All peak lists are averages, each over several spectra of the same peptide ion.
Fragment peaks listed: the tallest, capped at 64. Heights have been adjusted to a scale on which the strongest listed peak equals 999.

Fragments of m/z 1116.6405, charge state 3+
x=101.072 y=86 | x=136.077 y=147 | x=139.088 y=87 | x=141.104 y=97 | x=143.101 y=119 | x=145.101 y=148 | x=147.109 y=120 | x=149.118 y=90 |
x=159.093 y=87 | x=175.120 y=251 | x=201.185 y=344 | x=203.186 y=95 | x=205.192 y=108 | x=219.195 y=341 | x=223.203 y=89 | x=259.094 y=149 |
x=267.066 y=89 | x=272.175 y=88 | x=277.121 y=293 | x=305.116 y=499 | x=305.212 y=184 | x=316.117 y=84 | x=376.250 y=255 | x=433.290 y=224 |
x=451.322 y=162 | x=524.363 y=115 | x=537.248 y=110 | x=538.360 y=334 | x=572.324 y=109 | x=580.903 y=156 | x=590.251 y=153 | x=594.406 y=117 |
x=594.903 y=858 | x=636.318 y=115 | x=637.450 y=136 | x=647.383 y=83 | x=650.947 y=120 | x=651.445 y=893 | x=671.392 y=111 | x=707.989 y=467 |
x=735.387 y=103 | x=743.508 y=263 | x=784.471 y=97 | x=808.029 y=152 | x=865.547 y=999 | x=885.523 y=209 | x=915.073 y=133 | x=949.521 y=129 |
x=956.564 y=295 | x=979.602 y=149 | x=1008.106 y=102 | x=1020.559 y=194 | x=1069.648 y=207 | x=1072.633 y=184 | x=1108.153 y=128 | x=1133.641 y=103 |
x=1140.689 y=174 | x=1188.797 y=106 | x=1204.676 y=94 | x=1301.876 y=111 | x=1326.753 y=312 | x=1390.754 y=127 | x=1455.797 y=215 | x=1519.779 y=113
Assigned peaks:
y1	175.120
whole tag	305.212
AED internal	316.117
b1	376.250
b3++	433.290
y4	537.248
b5++	538.360
y5-CH4SO	572.324
b6++	594.903
y5	636.318
b7++	651.445
y6-CH4SO	671.392
b8++	707.989
y6	735.387
b9++	743.508
y7-CH4SO	784.471
b10++	808.029
y8-CH4SO	885.523
b12++	915.073
y8	949.521
y9-CH4SO	956.564
b13++	979.602
b14++	1008.106
y9	1020.559
y10-CH4SO	1069.648
b15++	1072.633
b16++	1108.153
y10	1133.641
y11-CH4SO	1140.689
b6	1188.797
y11	1204.676
b7	1301.876
y13-CH4SO	1326.753
y13	1390.754
y14-CH4SO	1455.797
y14	1519.779
Likeliest peptide: (+304.21)-AGK(+304.21)PLLIIAEDVEGEALATLVVNTM(+15.99)R
Confidence: 0.99
PTMs: an iTRAQ 8-plex tag on the N-terminus, an iTRAQ 8-plex tag on K3 and oxidation on M25 | Molecular formula: C134[13C]14H255N37[15N]2O45S | Matched intensity: 60% | Protein: Chaperonin GroEL (groEL, P0A6F5) | Location: 243-268

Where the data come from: Source species: Escherichia coli. Fragmentation technique: HCD.